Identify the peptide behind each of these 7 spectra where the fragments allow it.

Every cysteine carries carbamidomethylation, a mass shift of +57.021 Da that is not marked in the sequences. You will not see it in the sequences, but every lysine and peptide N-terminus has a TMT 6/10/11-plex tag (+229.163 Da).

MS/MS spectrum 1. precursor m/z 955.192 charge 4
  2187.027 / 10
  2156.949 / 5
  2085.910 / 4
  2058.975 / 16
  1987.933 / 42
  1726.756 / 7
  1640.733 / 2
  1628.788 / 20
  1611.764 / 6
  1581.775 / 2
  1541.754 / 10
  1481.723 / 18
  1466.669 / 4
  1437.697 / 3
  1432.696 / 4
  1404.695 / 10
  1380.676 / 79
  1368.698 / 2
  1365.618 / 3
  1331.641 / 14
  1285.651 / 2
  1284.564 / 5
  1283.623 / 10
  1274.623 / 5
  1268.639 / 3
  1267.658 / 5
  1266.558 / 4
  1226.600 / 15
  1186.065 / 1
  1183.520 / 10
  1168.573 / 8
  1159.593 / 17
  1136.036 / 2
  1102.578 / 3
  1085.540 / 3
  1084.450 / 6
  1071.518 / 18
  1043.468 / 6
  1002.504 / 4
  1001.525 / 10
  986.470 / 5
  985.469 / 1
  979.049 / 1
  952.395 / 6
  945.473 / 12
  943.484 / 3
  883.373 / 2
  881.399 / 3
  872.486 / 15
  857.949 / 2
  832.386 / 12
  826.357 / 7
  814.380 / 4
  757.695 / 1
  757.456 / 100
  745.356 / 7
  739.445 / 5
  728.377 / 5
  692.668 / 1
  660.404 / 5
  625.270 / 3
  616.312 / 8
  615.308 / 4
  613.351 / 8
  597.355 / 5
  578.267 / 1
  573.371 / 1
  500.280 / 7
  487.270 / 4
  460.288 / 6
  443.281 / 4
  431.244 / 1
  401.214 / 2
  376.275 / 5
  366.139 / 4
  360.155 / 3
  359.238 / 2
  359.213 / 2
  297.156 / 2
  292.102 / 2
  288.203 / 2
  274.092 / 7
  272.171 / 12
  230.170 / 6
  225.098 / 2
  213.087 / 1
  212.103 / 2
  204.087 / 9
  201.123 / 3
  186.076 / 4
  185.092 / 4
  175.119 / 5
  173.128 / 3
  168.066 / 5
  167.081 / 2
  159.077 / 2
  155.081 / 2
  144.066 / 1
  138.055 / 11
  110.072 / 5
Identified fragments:
  757.456 y7
  1987.933 b16-H3PO4
  1628.788 b13-H3PO4
  1071.518 b8-H3PO4
  1159.593 y11
  2058.975 b17-H3PO4
  872.486 y8
  1331.641 y13
  945.473 b6
  832.386 b5
  1404.695 b11-H3PO4
  2187.027 b18-H3PO4
  1541.754 b12-H3PO4
  1001.525 y9
  1168.573 b9-H3PO4
  616.312 b3
  745.356 b4
  1726.756 b13
  1043.468 b16^2
  460.288 y4
  230.170 cleaved tag
  739.445 y7-H2O
  1274.623 y12
  110.072 Imm-H
  2156.949 b17
  175.119 y1
  660.404 y6
  185.092 SP internal
  1432.696 y14
  2085.910 b16
  814.380 b5-H2O
  487.270 b2
  1365.618 b10
  1102.578 y10
  173.128 SL-CO internal
  360.155 PFD internal
  201.123 SL internal
  1085.540 y10-NH3
  225.098 HS internal
  288.203 y2
  359.213 b1
  359.238 y3
  167.081 SP-H2O internal
  159.077 TG internal
  985.469 b7-NH3
  213.087 DP internal
  573.371 y5
Peptide matches:
- EQEESLGS[+79.9663]PVHHSPFDAQTTGDGTEDPSLTALR - 95%
Mods: phosphorylation on S8
Chemical formula: C155[13C]4H247N43[15N]O63P
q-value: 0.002

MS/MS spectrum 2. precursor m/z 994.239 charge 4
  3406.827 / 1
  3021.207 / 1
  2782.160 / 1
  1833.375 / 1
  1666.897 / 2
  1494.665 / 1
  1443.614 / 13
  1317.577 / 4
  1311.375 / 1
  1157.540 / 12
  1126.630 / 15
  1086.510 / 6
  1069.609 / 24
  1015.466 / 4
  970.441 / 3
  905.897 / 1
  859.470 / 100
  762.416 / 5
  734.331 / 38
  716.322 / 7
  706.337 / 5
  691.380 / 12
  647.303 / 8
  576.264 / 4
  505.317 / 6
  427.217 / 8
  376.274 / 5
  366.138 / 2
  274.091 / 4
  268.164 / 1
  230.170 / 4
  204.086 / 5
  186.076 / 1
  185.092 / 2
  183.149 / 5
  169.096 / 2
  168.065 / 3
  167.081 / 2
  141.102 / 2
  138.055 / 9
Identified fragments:
  859.470 y6
  734.331 b5
  1069.609 y8
  1126.630 y9
  1443.614 b13-H3PO4
  691.380 y4
  1157.540 b10
  647.303 b4
  427.217 PSLE internal
  716.322 b5-H2O
  505.317 y2
  1086.510 b9
  376.274 y1
  706.337 a5
  762.416 y5
  230.170 cleaved tag
  576.264 b3
  1015.466 b8
  1317.577 b11
  167.081 SP-H2O internal
  185.092 SP internal
  169.096 PA internal
  141.102 PA-CO internal
  268.164 LGP internal
Peptide matches:
- CGEASPPSAACGS[+79.9663]PASQLVATPSLELGPIPAGEEK - 80%

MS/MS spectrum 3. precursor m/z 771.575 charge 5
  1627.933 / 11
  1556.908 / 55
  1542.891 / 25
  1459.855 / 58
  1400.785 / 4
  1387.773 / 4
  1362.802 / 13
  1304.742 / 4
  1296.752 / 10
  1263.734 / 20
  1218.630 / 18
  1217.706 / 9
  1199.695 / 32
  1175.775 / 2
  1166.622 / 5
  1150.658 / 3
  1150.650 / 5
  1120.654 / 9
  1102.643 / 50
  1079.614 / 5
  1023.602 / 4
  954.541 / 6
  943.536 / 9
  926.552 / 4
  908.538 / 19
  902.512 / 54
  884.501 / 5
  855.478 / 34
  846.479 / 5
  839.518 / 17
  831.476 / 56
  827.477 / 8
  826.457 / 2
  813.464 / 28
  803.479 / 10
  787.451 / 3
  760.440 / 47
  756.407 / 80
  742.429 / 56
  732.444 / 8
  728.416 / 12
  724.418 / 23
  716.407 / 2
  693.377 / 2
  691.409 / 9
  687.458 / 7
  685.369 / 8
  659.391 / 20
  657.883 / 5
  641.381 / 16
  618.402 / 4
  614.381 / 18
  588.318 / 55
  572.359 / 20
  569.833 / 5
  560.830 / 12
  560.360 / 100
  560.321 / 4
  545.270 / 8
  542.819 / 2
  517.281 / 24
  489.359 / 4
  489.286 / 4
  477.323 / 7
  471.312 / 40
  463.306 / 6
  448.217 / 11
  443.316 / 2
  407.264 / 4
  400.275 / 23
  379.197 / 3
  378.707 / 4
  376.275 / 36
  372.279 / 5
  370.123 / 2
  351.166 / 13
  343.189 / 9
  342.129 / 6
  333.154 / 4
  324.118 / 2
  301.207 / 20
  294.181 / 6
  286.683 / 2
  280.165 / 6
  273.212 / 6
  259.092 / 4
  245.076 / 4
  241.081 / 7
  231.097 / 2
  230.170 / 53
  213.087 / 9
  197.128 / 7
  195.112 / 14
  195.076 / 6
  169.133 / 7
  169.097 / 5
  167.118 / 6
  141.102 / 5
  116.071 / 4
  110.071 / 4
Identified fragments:
  756.407 b6
  1459.855 y11
  588.318 b4
  1556.908 y12
  230.170 cleaved tag
  376.275 y1
  855.478 b7
  517.281 b3
  1263.734 y9
  614.381 y3
  1362.802 y10
  728.416 a6
  1627.933 y13
  827.477 a7
  685.369 b5
  477.323 y2
  294.181 PPV internal
  954.541 b8
  1150.650 y8
  1166.622 b10-H3PO4
  1079.614 y7
  489.286 a3
  560.321 a4
  407.264 PPVI internal
  926.552 a8
  110.071 Imm-H
  826.457 y5
Peptide matches:
- GTEAPAVVT[+79.9663]EEEDDDEETAPPVIAPRPDHTK - 85%
- GTEAPAVVTEEEDDDEET[+79.9663]APPVIAPRPDHTK - 15%
Mods: phosphorylation on T9
Chemical formula: C156[13C]8H260N39[15N]2O63P
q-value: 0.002

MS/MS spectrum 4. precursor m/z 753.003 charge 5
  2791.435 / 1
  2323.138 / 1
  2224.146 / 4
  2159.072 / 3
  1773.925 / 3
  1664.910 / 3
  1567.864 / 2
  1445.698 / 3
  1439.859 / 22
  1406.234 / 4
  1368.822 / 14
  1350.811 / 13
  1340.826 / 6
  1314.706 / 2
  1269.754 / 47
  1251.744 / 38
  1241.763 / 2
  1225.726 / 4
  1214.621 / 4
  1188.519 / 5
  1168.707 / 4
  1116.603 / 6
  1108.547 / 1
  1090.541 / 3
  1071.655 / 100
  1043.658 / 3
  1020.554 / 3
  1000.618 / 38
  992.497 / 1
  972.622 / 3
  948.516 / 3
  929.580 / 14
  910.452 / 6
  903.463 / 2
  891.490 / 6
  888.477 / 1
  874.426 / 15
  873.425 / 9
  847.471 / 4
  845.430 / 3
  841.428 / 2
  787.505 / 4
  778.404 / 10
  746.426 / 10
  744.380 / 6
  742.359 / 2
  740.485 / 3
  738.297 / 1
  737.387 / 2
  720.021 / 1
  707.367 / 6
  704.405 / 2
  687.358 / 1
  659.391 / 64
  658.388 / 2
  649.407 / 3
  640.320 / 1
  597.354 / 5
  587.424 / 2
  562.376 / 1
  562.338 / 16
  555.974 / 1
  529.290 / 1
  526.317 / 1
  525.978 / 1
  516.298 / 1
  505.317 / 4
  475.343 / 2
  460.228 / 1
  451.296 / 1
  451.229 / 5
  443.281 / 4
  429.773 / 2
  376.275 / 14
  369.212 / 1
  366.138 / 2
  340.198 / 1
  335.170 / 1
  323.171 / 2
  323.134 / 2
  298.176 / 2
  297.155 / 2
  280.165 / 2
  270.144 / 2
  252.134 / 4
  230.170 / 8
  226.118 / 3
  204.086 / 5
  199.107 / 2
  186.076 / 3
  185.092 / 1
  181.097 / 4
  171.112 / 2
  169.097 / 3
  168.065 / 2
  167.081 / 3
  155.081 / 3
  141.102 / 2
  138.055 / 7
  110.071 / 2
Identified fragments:
  1071.655 b7
  659.391 y4
  1269.754 b9
  1000.618 b6
  1251.744 b9-H2O
  1439.859 b11
  562.338 y3
  376.275 y1
  1368.822 b10
  929.580 b5
  1350.811 b10-H2O
  746.426 y5
  230.170 cleaved tag
  1340.826 a10
  1116.603 y9
  451.229 PGPAQ internal
  1168.707 b8
  505.317 y2
  847.471 y6
  2224.146 y21-H3PO4
  252.134 PGP internal
  181.097 PT-H2O internal
  787.505 b3
  972.622 a6
  226.118 QP internal
  1773.925 y16-H3PO4
  1043.658 a7
  155.081 PG internal
  169.097 AP internal
  167.081 SP-H2O internal
  948.516 y7
  297.155 PAQ internal
  429.773 b4^2
  1241.763 a9
  171.112 VA internal
  270.144 APT internal
  199.107 PT internal
  323.171 APGP internal
  141.102 AP-CO internal
  110.071 Imm-H
  742.359 y20^3
  587.424 b1
  280.165 PTV-H2O internal
  1314.706 y11
  298.176 PTV internal
  185.092 SP internal
  369.212 APTV internal
Peptide matches:
- KAEAAAAPTVAPGPAQPGHVS[+79.9663]PTPATTSPGEK - 95%
Mods: phosphorylation on S21
Chemical formula: C154[13C]12H270N40[15N]3O53P
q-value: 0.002

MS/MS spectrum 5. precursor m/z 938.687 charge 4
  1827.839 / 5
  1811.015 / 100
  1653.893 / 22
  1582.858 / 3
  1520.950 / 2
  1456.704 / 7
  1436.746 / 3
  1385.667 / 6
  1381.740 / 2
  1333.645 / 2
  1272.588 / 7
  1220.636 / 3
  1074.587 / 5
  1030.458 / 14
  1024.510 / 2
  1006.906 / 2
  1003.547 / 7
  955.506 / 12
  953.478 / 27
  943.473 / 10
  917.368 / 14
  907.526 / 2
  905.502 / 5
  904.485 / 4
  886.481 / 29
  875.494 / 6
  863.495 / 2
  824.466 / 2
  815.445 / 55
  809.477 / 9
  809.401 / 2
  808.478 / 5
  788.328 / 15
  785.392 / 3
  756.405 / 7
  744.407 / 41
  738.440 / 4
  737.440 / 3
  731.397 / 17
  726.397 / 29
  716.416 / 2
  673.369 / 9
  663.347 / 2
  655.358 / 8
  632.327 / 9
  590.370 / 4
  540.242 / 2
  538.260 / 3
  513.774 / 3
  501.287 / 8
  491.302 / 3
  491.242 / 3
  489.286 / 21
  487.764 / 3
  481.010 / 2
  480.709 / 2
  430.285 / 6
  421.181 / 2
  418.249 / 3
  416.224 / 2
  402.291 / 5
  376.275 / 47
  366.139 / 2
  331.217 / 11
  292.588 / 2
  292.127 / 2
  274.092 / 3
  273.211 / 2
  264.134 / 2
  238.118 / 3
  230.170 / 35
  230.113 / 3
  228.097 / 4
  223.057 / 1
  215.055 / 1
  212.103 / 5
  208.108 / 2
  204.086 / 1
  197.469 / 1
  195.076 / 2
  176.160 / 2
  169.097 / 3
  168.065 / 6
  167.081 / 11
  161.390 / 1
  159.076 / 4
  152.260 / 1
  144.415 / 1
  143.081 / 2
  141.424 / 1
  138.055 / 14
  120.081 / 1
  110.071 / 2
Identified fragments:
  815.445 b7
  744.407 b6
  230.170 cleaved tag
  886.481 b8
  726.397 b6-H2O
  489.286 b3
  788.328 y6
  917.368 y7
  1030.458 y8
  955.506 b9-H3PO4
  673.369 b5
  655.358 b5-H2O
  1456.704 y12
  1272.588 y10
  1385.667 y11
  212.103 SAA-H2O internal
  1827.839 y17
  491.242 y4
  418.249 b2
  230.113 SAA internal
  110.071 Imm-H
  716.416 a6
Peptide matches:
- STAPSAAAS[+79.9663]ASASAAASSPAGGGAEALELLEHCGVCR - 50%
- STAPSAAASASASAAASS[+79.9663]PAGGGAEALELLEHCGVCR - 20%
- STAPSAAASAS[+79.9663]ASAAASSPAGGGAEALELLEHCGVCR - 10%
- STAPSAAASASAS[+79.9663]AAASSPAGGGAEALELLEHCGVCR - 5%

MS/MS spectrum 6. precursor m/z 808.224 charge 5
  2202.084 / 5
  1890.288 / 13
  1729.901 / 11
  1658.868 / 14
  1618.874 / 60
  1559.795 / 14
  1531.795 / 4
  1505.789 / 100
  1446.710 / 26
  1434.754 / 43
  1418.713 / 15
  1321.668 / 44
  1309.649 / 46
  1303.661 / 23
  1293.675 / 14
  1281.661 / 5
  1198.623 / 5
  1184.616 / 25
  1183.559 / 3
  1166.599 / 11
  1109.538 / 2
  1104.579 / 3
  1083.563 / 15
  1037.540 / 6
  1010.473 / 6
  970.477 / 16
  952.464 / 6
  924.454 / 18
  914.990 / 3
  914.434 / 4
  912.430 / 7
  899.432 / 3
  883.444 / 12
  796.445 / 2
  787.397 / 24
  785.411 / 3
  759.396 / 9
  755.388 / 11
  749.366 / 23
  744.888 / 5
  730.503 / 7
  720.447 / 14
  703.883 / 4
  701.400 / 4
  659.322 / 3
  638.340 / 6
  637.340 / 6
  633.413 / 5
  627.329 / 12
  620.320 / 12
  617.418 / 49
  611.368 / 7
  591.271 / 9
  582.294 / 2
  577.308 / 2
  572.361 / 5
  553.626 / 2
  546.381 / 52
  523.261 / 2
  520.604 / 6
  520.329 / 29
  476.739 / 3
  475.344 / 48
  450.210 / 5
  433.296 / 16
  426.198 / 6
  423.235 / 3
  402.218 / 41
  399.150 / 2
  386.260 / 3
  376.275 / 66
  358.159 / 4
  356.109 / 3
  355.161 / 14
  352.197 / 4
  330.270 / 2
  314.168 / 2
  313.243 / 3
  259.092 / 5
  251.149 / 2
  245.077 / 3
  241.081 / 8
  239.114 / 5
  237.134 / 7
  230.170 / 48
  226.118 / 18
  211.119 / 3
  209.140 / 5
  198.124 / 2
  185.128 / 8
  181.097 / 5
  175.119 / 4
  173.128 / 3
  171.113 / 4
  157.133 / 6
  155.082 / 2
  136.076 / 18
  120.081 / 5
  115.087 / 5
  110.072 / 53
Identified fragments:
  1505.789 b12
  376.275 y1
  1618.874 b13
  110.072 Imm-H
  546.381 y3
  617.418 y4
  475.344 y2
  230.170 cleaved tag
  1321.668 b10
  1434.754 b11
  402.218 b2
  1184.616 b9
  1303.661 b10-H2O
  136.076 Imm-Y
  226.118 PQ internal
  970.477 b7
  1083.563 b8
  1293.675 y11-NH3
  355.161 PQE internal
  627.329 b4
  883.444 b6
  1166.599 b9-H2O
  755.388 b5
  185.128 IA internal
  730.503 y5
  237.134 VH internal
  426.198 PQEA internal
  952.464 b7-H2O
  157.133 IA-CO internal
  239.114 TH internal
  744.888 b12-NH3^2
  209.140 VH-CO internal
  352.197 ITH internal
  171.113 AV internal
  423.235 THIA internal
  211.119 TH-CO internal
  198.124 PQ-CO internal
  251.149 HI internal
Peptide matches:
- GDPQQQSITHIAIPQEAYNAVHVSGS[+79.9663]PTALAAVK - 35%
- GDPQQQSITHIAIPQEAYNAVHVSGSPT[+79.9663]ALAAVK - 25%
- GDPQQQSITHIAIPQEAY[+79.9663]NAVHVSGSPTALAAVK - 15%
- GDPQQQSITHIAIPQEAYNAVHVS[+79.9663]GSPTALAAVK - 15%

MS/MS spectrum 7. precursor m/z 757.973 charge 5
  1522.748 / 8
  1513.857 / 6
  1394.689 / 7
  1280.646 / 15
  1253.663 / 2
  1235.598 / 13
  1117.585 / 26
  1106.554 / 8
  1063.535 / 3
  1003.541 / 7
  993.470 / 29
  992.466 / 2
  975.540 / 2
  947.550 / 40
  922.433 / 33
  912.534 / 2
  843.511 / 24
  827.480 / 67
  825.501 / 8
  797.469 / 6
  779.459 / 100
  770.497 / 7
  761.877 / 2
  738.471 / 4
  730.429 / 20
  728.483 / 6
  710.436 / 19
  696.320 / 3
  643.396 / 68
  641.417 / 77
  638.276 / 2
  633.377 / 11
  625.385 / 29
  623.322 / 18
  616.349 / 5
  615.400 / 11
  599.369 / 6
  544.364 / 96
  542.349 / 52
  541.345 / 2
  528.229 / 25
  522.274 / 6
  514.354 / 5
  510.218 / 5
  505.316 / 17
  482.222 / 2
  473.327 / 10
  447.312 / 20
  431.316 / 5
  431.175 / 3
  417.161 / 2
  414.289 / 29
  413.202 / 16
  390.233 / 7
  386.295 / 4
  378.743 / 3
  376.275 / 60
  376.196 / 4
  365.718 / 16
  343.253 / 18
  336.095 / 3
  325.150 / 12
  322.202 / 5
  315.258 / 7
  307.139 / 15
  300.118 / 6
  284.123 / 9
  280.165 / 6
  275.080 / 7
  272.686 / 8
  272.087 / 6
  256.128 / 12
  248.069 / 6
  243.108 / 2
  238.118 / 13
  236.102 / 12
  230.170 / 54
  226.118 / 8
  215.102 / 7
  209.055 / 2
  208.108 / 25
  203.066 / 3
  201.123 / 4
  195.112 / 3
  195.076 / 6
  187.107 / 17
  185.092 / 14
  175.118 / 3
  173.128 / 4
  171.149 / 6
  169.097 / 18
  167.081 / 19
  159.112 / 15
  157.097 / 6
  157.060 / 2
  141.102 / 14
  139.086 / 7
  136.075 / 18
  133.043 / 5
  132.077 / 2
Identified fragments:
  544.364 y3
  641.417 y4
  643.396 b4
  376.275 y1
  230.170 cleaved tag
  542.349 b3
  414.289 b2
  625.385 b4-H2O
  1117.585 b8
  528.229 PSLDD internal
  843.511 b6
  447.312 y2
  710.436 y5-H3PO4
  167.081 PS-H2O internal
  343.253 b1
  136.075 Imm-Y
  169.097 PA internal
  187.107 VS internal
  413.202 PSLD internal
  159.112 VS-CO internal
  1280.646 b9
  141.102 PA-CO internal
  185.092 PS internal
  238.118 SPA-H2O internal
  256.128 SPA internal
  615.400 a4
  272.686 y3^2
  825.501 b6-H2O
  1522.748 b11
  226.118 QP internal
  1394.689 b10
  275.080 CN internal
  1003.541 b7
  315.258 a1
  215.102 DV internal
  157.097 PS-CO internal
  797.469 y6-H3PO4
  248.069 SC internal
  133.043 Imm-C(cam)
  514.354 a3
  201.123 LS internal
  173.128 LS-CO internal
  386.295 a2
  738.471 b5-H2O
  1063.535 y8
  203.066 DS internal
  431.175 SLDD internal
  195.112 PP internal
  417.161 DDVS internal
  243.108 NQ internal
  975.540 a7
Peptide matches:
- LAQTLSCNYNQPSLDDVSVVDSSPASS[+79.9663]PPAK - 95%
Mods: phosphorylation on S27
Chemical formula: C153[13C]8H260N39[15N]2O59PS

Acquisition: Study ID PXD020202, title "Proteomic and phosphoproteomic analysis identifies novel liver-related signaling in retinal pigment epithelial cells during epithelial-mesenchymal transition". Source species: Homo sapiens. Cleavage enzyme: trypsin. Run on Q Exactive. Where isotope peaks gave a fragment's charge, it was converted to its singly charged m/z.